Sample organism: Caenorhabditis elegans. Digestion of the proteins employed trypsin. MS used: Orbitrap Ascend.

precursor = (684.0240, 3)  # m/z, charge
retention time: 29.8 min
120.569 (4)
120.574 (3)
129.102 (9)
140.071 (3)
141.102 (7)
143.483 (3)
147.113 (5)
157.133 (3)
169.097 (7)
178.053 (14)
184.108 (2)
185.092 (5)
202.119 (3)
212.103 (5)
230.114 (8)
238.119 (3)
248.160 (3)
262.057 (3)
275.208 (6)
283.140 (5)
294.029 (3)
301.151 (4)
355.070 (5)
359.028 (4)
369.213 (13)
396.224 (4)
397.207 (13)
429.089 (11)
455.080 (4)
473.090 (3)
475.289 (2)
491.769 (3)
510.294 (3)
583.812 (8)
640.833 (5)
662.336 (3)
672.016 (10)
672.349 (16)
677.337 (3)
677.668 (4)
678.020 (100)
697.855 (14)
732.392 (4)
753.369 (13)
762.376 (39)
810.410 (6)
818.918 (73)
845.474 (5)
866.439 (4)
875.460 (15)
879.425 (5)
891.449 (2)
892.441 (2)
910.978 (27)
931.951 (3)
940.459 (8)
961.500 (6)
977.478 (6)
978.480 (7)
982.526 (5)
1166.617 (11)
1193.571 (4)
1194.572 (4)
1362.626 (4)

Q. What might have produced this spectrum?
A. QTAIIENNPSHLEQAEKK
P(correct): 99%

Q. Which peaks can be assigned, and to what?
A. y1-18 = 129.102, y1 = 147.113, internal PS = 185.092, a2 = 202.119, b2-18 = 212.103, b2 = 230.114, y2 = 275.208, b3-18 = 283.140, b3 = 301.151, b4-18 = 396.224, b4-17 = 397.207, y4 = 475.289, y8^2 = 491.769, b5-17 = 510.294, y10^2 = 583.812, y11^2 = 640.833, p-18^3 = 678.020, y12^2 = 697.855, y6 = 732.392, y13^2 = 762.376, y14-17^2 = 810.410, y14^2 = 818.918, y7 = 845.474, b8-18 = 866.439, y15^2 = 875.460, b16-18^2 = 879.425, y16^2 = 910.978, y17^2 = 961.500, y8 = 982.526, y10 = 1166.617